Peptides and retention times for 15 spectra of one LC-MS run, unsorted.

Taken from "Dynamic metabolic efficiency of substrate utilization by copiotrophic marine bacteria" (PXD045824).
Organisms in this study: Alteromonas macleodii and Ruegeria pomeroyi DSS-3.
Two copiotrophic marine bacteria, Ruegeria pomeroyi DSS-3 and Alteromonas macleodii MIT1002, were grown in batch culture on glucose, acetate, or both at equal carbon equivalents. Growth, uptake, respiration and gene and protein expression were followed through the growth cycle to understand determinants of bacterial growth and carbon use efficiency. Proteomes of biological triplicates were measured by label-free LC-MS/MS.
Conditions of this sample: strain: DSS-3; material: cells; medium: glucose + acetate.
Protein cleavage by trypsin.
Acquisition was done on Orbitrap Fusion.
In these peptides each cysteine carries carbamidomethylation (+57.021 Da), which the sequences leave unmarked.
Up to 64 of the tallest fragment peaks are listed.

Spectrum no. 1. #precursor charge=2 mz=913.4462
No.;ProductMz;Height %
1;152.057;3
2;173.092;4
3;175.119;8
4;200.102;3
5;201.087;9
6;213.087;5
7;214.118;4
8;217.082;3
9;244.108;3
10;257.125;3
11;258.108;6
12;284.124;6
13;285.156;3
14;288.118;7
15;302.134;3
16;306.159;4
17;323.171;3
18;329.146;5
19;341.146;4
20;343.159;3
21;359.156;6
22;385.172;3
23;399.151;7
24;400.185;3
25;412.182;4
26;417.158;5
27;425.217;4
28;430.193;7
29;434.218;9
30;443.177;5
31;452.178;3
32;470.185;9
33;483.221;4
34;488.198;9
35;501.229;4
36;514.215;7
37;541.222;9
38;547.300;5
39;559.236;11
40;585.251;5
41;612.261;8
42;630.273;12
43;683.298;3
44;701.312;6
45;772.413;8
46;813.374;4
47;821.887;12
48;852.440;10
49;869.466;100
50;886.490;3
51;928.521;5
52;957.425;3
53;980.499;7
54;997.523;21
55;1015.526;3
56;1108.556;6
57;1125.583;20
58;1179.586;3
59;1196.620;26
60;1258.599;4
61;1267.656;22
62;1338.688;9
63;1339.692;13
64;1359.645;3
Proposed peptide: AETDAAAAQQPPQIQMR
P(correct): 99%
Also possible: nothing close
Assigned peaks:
  175.119 y1
  306.159 y2
  434.218 y3
  547.300 y4
  772.413 y6
  869.466 y7
  997.523 y8
  1125.583 y9
  1196.620 y10
  1267.656 y11
  1338.688 y12
  201.087 b2
  302.134 b3
  417.158 b4
  488.198 b5
  559.236 b6
  630.273 b7
  701.312 b8
  957.425 b10
  852.440 y7-17
  980.499 y8-17
  1108.556 y9-17
  1179.586 y10-17
  284.124 b3-18
  399.151 b4-18
  470.185 b5-18
  541.222 b6-18
  612.261 b7-18
  683.298 b8-18
  173.092 a2
  200.102 int AQ
  214.118 int AAA
  217.082 int TD
  257.125 int QQ
  258.108 int DAA
  285.156 int AAAA
  288.118 int TDA
  323.171 int QPP
  329.146 int DAAA
  359.156 int TDAA
  425.217 int AQQP
  1339.692 y12 M+1
RT (min): 62.6

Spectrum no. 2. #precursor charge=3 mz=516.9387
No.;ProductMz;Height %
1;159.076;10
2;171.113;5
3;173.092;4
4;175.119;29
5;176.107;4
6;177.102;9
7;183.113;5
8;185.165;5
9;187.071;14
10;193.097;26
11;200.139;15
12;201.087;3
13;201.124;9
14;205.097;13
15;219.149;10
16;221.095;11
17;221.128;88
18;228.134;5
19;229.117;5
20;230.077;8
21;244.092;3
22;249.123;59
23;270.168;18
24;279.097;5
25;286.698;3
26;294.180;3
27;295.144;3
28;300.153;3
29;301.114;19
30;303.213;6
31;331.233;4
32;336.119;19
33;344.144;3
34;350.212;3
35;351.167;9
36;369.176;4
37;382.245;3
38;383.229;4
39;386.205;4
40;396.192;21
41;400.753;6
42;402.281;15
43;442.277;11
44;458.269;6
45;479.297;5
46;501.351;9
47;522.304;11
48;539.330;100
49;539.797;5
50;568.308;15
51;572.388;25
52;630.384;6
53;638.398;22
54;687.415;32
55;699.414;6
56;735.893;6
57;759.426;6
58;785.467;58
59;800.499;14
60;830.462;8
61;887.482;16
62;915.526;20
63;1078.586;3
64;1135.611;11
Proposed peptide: ADNIGYDLDAVVKR
P(correct): 99%
Also possible: nothing close
Assigned peaks:
  175.119 y1
  303.213 y2
  402.281 y3
  501.351 y4
  572.388 y5
  286.698 y5^2
  687.415 y6
  800.499 y7
  400.753 y7^2
  915.526 y8
  458.269 y8^2
  1078.586 y9
  539.797 y9^2
  1135.611 y10
  568.308 y10^2
  187.071 b2
  301.114 b3
  396.192 b4-18
  159.076 a2
  300.153 int LDA
  336.119 int GYD
  344.144 int DLD
Probably mixed in: FGAEDLAALK, charge 2, m/z 517.78; its peaks: b2 205.097, y3 331.233, y6 630.384, y7 759.426, y8 830.462, y9 887.482
RT (min): 85.1

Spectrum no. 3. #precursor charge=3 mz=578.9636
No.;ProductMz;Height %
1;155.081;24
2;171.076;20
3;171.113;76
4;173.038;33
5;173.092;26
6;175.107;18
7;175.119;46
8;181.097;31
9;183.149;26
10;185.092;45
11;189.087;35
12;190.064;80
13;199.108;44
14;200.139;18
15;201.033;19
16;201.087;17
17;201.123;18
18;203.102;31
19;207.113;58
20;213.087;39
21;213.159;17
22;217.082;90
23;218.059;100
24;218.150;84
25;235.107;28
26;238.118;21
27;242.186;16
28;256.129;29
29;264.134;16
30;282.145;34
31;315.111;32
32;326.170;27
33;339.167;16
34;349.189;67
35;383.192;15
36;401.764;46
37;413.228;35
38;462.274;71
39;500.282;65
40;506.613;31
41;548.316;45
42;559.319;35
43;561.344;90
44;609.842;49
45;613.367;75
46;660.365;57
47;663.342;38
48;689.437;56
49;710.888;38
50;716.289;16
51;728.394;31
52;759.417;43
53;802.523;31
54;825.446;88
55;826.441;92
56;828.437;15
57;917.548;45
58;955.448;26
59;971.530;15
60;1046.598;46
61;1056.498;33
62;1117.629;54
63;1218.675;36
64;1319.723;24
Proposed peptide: CGPTTTAEDLKVLMAK
P(correct): 99%
Also possible: nothing close
Assigned peaks:
  218.150 y2
  349.189 y3
  462.274 y4
  561.344 y5
  689.437 y6
  802.523 y7
  401.764 y7^2
  917.548 y8
  1046.598 y9
  1117.629 y10
  559.319 y10^2
  1218.675 y11
  609.842 y11^2
  1319.723 y12
  660.365 y12^2
  710.888 y13^2
  759.417 y14^2
  506.613 y14^3
  218.059 b2
  315.111 b3
  200.139 y2-18
  201.123 y2-17
  190.064 a2
  155.081 int GP
  171.113 int PT-28
  173.092 int TA
  175.107 int TT-28
  181.097 int PT-18
  185.092 int TT-18
  199.108 int PT
  201.087 int AE
  203.102 int TT
  213.159 int VL
  238.118 int GPT-18
  242.186 int LK
  256.129 int GPT
Probably mixed in: YASEPLKGLTSLTEYDSGKTR, charge 4, m/z 579.80; its peaks: y1 175.119, b2 235.107, y5 548.316, y6 663.342, y8 955.448, y9 1056.498
RT (min): 88.5

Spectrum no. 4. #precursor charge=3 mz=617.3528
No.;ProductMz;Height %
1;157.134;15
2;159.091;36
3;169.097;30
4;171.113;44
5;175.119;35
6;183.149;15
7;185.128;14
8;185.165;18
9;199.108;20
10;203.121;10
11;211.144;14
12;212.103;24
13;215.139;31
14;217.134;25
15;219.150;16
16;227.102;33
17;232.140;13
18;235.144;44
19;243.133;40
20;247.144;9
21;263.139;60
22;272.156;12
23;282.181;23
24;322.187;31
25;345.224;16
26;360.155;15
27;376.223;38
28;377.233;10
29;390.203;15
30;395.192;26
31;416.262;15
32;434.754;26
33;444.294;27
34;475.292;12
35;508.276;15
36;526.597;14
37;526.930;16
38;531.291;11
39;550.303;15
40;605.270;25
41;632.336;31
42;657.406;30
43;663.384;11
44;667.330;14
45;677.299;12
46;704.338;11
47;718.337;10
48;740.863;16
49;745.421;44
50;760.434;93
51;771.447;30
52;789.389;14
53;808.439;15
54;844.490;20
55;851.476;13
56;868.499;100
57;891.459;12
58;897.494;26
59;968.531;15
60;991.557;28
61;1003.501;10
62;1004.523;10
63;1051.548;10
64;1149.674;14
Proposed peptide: YVLVPEPALPNGGVVIGR
P(correct): 99%
Also possible: nothing close
Assigned peaks:
  175.119 y1
  232.140 y2
  345.224 y3
  444.294 y4
  657.406 y7
  771.447 y8
  868.499 y9
  434.754 y9^2
  1149.674 y12
  263.139 b2
  376.223 b3
  475.292 b4
  235.144 a2
  282.181 int PAL
  395.192 int PEPA
  508.276 int PEPAL
Probably mixed in: GITPFDSYAHPLVEFR, charge 3, m/z 616.98; its peaks: b2 171.113, y2 322.187, y5 663.384, b7 718.337, y6 760.434, y7 897.494, y8 968.531
RT (min): 108.1

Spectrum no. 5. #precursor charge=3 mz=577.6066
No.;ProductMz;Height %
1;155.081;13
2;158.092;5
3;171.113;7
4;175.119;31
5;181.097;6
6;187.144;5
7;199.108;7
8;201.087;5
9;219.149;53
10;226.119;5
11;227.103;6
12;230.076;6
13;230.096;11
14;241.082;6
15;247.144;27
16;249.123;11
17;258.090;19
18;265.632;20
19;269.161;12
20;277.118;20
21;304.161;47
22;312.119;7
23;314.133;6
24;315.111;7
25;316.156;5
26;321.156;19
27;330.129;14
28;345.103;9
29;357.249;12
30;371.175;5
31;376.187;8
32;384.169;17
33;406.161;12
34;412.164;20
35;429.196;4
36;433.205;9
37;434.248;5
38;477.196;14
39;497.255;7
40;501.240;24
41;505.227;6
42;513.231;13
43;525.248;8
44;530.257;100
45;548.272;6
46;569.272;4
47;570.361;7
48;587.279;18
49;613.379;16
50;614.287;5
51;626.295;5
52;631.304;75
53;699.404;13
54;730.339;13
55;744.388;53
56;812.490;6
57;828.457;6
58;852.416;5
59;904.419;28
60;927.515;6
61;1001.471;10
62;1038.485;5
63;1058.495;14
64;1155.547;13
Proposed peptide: VFEEAPGPCITPEER
P(correct): 99%
Also possible: nothing close
Assigned peaks:
  175.119 y1
  304.161 y2
  433.205 y3
  530.257 y4
  265.632 y4^2
  631.304 y5
  316.156 y5^2
  744.388 y6
  904.419 y7
  1001.471 y8
  501.240 y8^2
  1058.495 y9
  1155.547 y10
  247.144 b2
  376.187 b3
  505.227 b4
  730.339 b7
  158.092 y1-17
  513.231 y4-17
  569.272 y10-18^2
  219.149 a2
  155.081 int PG
  171.113 int TP-28
  181.097 int TP-18
  199.108 int TP
  201.087 int EA
  226.119 int APG
  227.103 int PE
  230.096 int PC-28
  249.123 int FE-28
  258.090 int PC
  277.118 int FE
  312.119 int EEA-18
  315.111 int GPC
  330.129 int EEA
  371.175 int PCI
  406.161 int FEE
  412.164 int PGPC
  477.196 int FEEA
  525.248 int PGPCI
  626.295 int PGPCIT
RT (min): 72.7

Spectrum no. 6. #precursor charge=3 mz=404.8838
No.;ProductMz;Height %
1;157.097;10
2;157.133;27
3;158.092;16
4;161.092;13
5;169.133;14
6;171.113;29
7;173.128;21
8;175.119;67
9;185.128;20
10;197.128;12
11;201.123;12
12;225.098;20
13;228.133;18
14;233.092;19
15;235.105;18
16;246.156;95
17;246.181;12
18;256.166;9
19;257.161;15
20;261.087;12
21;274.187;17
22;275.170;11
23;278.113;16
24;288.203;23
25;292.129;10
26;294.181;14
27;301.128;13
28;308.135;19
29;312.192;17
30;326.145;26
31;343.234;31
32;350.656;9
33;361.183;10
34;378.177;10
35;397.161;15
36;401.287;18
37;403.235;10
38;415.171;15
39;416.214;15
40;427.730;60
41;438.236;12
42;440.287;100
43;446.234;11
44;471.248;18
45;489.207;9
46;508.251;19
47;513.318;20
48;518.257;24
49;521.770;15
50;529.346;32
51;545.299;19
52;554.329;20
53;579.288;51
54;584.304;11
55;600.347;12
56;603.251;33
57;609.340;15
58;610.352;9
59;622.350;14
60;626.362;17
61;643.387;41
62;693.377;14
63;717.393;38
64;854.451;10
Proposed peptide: GLTSHYNPPVK
P(correct): 99%
Also possible: nothing close
Assigned peaks:
  246.181 y2
  343.234 y3
  440.287 y4
  554.329 y5
  717.393 y6
  854.451 y7
  427.730 y7^2
  471.248 y8^2
  521.770 y9^2
  171.113 b2
  378.177 b7-18^2
  294.181 int PPV
  308.135 int TSH-18
  326.145 int TSH
  415.171 int HYN
  489.207 int TSHY
RT (min): 46.4

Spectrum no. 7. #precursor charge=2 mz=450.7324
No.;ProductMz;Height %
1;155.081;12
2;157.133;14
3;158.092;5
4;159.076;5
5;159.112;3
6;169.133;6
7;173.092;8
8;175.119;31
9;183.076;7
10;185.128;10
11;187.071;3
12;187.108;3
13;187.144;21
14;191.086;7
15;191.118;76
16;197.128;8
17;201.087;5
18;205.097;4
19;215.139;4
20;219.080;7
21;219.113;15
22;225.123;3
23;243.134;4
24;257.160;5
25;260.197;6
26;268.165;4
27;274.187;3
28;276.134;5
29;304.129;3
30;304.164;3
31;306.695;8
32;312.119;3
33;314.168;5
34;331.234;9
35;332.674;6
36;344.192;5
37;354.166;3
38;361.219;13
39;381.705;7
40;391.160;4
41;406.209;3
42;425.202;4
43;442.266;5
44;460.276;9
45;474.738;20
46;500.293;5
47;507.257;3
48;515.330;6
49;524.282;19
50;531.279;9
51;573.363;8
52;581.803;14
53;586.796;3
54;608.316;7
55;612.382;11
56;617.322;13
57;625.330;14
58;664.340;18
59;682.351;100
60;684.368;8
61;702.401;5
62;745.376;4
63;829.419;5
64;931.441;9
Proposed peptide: AFGTYSVR
P(correct): 99%
Also possible: nothing close
Assigned peaks:
  175.119 y1
  274.187 y2
  361.219 y3
  524.282 y4
  625.330 y5
  682.351 y6
  829.419 y7
  219.113 b2
  276.134 b3
  158.092 y1-17
  257.160 y2-17
  344.192 y3-17
  507.257 y4-17
  304.164 y5-18^2
  664.340 y6-18
  332.674 y6-18^2
  406.209 y7-18^2
  191.118 a2
  159.076 int GT
  159.112 int SV-28
  187.108 int SV
  205.097 int FG
RT (min): 55.4

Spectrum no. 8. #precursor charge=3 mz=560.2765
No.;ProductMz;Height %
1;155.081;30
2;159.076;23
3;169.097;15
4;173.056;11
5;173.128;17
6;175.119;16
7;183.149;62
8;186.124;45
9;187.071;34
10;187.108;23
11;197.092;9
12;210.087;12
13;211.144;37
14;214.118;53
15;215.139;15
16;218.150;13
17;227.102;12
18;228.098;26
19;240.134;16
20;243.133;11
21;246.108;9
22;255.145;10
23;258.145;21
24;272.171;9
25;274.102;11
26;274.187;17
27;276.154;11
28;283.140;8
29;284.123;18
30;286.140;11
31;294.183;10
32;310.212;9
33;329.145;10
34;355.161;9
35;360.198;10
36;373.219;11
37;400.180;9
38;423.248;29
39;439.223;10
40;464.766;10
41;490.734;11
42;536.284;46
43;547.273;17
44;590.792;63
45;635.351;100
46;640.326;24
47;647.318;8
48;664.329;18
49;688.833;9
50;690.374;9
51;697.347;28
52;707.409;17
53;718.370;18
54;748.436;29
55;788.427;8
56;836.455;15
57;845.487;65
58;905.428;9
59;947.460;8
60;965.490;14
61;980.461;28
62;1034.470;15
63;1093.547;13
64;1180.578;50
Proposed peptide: ADVNVSICRPGAYEK
P(correct): 99%
Also possible: nothing close
Assigned peaks:
  276.154 y2
  439.223 y3
  664.329 y6
  980.461 y8
  490.734 y8^2
  1093.547 y9
  547.273 y9^2
  1180.578 y10
  590.792 y10^2
  640.326 y11^2
  697.347 y12^2
  187.071 b2
  286.140 b3
  400.180 b4
  688.833 y12-17^2
  159.076 a2
  258.145 a3
  329.145 int DVN
RT (min): 60.9

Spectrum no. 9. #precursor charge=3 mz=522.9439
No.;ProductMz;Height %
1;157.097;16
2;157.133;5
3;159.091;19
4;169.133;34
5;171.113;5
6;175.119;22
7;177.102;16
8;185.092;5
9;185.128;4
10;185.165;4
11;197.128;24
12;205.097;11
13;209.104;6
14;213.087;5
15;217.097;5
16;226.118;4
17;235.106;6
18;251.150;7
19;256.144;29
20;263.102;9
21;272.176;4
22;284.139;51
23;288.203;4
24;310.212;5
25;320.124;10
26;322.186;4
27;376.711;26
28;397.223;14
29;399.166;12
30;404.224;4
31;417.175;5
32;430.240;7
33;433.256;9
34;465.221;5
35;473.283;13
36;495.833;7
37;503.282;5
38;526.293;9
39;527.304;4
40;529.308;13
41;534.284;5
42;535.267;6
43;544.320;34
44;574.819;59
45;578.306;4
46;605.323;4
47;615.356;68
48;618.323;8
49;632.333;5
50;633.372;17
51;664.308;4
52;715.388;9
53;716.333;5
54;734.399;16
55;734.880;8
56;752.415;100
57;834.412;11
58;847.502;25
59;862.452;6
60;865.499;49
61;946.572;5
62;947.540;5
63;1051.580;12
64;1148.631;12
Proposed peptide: VGFDPWLHAAGQIR
P(correct): 99%
Also possible: nothing close
Assigned peaks:
  175.119 y1
  288.203 y2
  473.283 y4
  544.320 y5
  615.356 y6
  752.415 y7
  376.711 y7^2
  865.499 y8
  433.256 y8^2
  1051.580 y9
  526.293 y9^2
  1148.631 y10
  574.819 y10^2
  632.333 y11^2
  157.097 b2
  177.102 int GF-28
  185.092 int DP-28
  205.097 int GF
  209.104 int HA
  213.087 int DP
  235.106 int FD-28
  251.150 int LH
  256.144 int PW-28
  263.102 int FD
  284.139 int PW
  320.124 int GFD
  322.186 int LHA
  397.223 int PWL
  399.166 int DPW
  417.175 int GFDP
  534.284 int PWLH
  605.323 int PWLHA
  159.091 imm. W
RT (min): 97.3

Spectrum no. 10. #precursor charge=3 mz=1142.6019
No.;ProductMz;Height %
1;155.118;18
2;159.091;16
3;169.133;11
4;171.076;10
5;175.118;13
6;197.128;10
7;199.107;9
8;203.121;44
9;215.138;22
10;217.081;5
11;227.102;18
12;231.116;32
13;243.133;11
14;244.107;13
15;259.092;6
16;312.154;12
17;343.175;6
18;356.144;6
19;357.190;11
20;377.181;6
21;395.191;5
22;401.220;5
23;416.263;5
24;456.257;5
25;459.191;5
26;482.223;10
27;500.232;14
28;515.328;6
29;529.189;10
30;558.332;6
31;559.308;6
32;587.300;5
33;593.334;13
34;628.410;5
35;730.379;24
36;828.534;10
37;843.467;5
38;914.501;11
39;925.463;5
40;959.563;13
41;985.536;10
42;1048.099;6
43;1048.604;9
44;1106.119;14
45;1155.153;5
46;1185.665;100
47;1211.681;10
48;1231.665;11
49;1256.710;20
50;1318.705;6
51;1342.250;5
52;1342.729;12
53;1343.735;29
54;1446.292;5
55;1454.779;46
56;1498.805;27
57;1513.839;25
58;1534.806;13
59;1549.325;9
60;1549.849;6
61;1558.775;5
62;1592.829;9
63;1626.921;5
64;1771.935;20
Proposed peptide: ELSTSPEEMLVDRAQLLGLSAPEMTVLVAGLR
P(correct): 99%
Also possible: nothing close
Assigned peaks:
  175.118 y1
  416.263 y4
  515.328 y5
  628.410 y6
  828.534 y8
  959.563 y9
  1185.665 y11
  593.334 y11^2
  1256.710 y12
  1343.735 y13
  1513.839 y15
  1626.921 y16
  1048.099 y20^2
  1155.153 y22^2
  1211.681 y23^2
  1454.779 y27^2
  243.133 b2
  312.154 b3-18
  500.232 b5-18
  215.138 a2
  199.107 int PE-28
  227.102 int PE
  259.092 int EE
  356.144 int PEE
  459.191 int PEMT
  1048.604 y20^2 M+1
RT (min): 145.1

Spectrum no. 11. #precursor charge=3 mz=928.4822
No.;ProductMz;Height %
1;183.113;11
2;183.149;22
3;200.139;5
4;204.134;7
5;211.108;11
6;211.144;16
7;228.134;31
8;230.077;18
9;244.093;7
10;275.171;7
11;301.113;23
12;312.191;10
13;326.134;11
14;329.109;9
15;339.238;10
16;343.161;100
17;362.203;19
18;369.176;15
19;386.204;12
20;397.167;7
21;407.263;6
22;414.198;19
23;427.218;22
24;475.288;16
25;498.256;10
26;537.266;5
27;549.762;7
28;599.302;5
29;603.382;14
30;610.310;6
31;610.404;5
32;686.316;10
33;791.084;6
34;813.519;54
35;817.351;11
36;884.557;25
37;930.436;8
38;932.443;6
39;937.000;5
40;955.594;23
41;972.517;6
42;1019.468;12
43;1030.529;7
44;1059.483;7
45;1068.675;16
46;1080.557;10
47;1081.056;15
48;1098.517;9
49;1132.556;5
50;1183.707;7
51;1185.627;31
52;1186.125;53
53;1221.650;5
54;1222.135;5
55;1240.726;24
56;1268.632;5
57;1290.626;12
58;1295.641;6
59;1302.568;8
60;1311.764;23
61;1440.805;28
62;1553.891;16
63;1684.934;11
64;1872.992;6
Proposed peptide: LNDAPLTDAGMMIEAGDLAAPIKLSAGK
P(correct): 99%
Also possible: nothing close
Assigned peaks:
  204.134 y2
  275.171 y3
  362.203 y4
  475.288 y5
  603.382 y6
  813.519 y8
  407.263 y8^2
  884.557 y9
  955.594 y10
  1068.675 y11
  1183.707 y12
  1240.726 y13
  1311.764 y14
  1440.805 y15
  1553.891 y16
  1684.934 y17
  1872.992 y19
  937.000 y19^2
  972.517 y20^2
  1080.557 y22^2
  1185.627 y24^2
  228.134 b2
  343.161 b3
  414.198 b4
  211.108 b2-17
  326.134 b3-17
  397.167 b4-17
  200.139 a2
  386.204 a4
  183.149 int PL-28
  211.144 int PL
  230.077 int ND
  244.093 int DAG
  301.113 int NDA
  312.191 int PLT
  339.238 int PIK
  427.218 int PLTD
  498.256 int PLTDA
  1081.056 y22^2 M+1
  1186.125 y24^2 M+1
Probably mixed in: AASRPVNDSAEVAQVGTISANGESEIGR, charge 3, m/z 929.12; its peaks: y9 932.443, y10 1019.468, b11 1098.517, y11 1132.556, y13 1290.626
RT (min): 126.5

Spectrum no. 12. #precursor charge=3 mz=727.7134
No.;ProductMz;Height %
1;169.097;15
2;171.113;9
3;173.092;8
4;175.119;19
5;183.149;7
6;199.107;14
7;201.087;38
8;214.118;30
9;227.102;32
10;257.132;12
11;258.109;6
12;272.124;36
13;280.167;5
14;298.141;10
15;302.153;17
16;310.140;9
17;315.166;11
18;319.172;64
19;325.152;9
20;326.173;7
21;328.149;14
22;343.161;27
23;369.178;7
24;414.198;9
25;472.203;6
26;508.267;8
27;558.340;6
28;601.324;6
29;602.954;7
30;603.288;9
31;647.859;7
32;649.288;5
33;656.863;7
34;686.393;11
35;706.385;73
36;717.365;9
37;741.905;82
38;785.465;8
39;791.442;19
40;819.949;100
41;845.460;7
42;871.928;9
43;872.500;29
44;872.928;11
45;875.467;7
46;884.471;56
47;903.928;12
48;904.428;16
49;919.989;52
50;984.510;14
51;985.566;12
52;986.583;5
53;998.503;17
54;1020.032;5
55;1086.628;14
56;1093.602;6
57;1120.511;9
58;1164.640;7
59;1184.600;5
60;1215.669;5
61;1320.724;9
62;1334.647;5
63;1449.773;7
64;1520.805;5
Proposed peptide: AAAEAEGVAPISVPIRGGTDGSR
P(correct): 99%
Also possible: nothing close
Assigned peaks:
  175.119 y1
  319.172 y3
  649.288 y7
  325.152 y7^2
  508.267 y10^2
  601.324 y12^2
  706.385 y14^2
  741.905 y15^2
  791.442 y16^2
  819.949 y17^2
  884.471 y18^2
  919.989 y19^2
  984.510 y20^2
  1020.032 y21^2
  214.118 b3
  343.161 b4
  414.198 b5
  998.503 y10-17
  1184.600 y12-17
  875.467 y18-18^2
  315.166 a4
  169.097 int AP
  171.113 int VA
  173.092 int AE-28
  201.087 int AE
  258.109 int AEG
  272.124 int AAE
RT (min): 72.8

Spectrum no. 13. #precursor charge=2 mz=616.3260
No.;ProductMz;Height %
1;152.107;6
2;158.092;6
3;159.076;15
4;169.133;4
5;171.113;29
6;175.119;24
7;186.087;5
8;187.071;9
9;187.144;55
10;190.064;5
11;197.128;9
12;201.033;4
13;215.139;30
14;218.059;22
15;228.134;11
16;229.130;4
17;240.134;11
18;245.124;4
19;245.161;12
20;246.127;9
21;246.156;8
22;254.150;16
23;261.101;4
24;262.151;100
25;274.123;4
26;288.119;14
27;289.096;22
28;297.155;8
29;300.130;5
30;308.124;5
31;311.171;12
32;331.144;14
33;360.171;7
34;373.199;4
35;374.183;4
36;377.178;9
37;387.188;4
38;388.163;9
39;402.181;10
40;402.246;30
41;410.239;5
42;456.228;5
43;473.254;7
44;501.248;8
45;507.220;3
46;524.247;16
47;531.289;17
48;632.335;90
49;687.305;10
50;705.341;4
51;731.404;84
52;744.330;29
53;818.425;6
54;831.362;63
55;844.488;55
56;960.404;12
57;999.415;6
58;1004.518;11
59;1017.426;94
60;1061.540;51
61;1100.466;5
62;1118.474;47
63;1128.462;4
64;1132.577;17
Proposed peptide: VAGCLVTEGVAR
P(correct): 99%
Also possible: nothing close
Assigned peaks:
  175.119 y1
  246.156 y2
  402.246 y4
  531.289 y5
  632.335 y6
  731.404 y7
  844.488 y8
  1004.518 y9
  1061.540 y10
  1132.577 y11
  171.113 b2
  228.134 b3
  388.163 b4
  501.248 b5
  158.092 y1-17
  229.130 y2-17
  360.171 a4
  473.254 a5
  288.119 int TEG
  289.096 int AGC
  331.144 int GCL
  387.188 int VTEG
  402.181 int AGCL
Probably mixed in: ITGESGYFDSR, charge 2, m/z 616.28; its peaks: b2 215.139, y2 262.151, y3 377.178, y4 524.247, y5 687.305, y6 744.330, y7 831.362, y8 960.404, y9 1017.426, y10 1118.474
RT (min): 59.8

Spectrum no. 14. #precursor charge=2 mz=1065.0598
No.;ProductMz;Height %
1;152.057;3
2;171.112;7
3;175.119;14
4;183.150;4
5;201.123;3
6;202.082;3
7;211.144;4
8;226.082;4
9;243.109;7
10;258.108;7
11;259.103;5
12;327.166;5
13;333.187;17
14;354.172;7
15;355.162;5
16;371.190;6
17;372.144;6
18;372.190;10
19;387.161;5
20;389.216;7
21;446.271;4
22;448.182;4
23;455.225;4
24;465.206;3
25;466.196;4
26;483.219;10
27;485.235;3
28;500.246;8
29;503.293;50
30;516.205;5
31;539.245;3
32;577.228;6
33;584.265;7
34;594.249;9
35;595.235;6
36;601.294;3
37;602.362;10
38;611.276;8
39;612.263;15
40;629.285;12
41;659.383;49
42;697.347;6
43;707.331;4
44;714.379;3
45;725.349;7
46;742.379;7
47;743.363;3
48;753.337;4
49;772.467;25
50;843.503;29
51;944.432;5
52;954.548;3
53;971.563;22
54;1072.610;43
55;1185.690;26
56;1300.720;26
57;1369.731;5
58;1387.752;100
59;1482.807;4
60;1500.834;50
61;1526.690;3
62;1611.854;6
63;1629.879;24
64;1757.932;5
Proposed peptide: LGSNQEISDLTQALGVGLGTR
P(correct): 99%
Also possible: nothing close
Assigned peaks:
  175.119 y1
  333.187 y3
  446.271 y4
  503.293 y5
  602.362 y6
  659.383 y7
  772.467 y8
  843.503 y9
  971.563 y10
  1072.610 y11
  1185.690 y12
  1300.720 y13
  1387.752 y14
  1500.834 y15
  1629.879 y16
  1757.932 y17
  171.112 b2
  372.190 b4
  500.246 b5
  629.285 b6
  742.379 b7
  944.432 b9
  1369.731 y14-18
  1611.854 y16-18
  355.162 b4-17
  483.219 b5-17
  611.276 b6-18
  612.263 b6-17
  725.349 b7-17
  601.294 a6
  714.379 a7
  201.123 int IS
  202.082 int SN
  243.109 int NQ
  258.108 int QE
  259.103 int GSN
  371.190 int QEI
  387.161 int GSNQ
  485.235 int NQEI
RT (min): 125.1

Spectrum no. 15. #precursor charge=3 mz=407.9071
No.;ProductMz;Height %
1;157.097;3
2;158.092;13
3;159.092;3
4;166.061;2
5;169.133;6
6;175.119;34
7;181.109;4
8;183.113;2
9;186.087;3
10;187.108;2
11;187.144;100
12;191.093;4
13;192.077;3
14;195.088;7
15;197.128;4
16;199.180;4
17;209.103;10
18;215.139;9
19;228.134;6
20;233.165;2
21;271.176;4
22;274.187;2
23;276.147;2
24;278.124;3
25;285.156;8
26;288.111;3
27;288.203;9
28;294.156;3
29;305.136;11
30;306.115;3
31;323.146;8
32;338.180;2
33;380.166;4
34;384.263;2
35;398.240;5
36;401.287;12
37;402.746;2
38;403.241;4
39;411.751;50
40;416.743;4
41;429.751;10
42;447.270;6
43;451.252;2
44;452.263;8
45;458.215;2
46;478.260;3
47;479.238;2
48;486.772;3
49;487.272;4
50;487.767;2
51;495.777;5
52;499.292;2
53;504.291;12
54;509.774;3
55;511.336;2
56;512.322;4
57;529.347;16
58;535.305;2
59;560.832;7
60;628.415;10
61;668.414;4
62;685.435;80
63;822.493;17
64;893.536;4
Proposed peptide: TLNAHGVQLIR
P(correct): 99%
Also possible: nothing close
Assigned peaks:
  175.119 y1
  288.203 y2
  401.287 y3
  529.347 y4
  628.415 y5
  685.435 y6
  822.493 y7
  411.751 y7^2
  893.536 y8
  447.270 y8^2
  504.291 y9^2
  560.832 y10^2
  215.139 b2
  158.092 y1-17
  271.176 y2-17
  384.263 y3-17
  511.336 y4-18
  512.322 y4-17
  668.414 y6-17
  403.241 y7-17^2
  495.777 y9-17^2
  197.128 b2-18
  338.180 b7-18^2
  187.144 a2
  157.097 int GV
  181.109 int AH-28
  186.087 int NA
  195.088 int HG
  209.103 int AH
  228.134 int LN
  285.156 int GVQ
  294.156 int HGV
  323.146 int NAH
  380.166 int NAHG
  398.240 int GVQL
RT (min): 61.0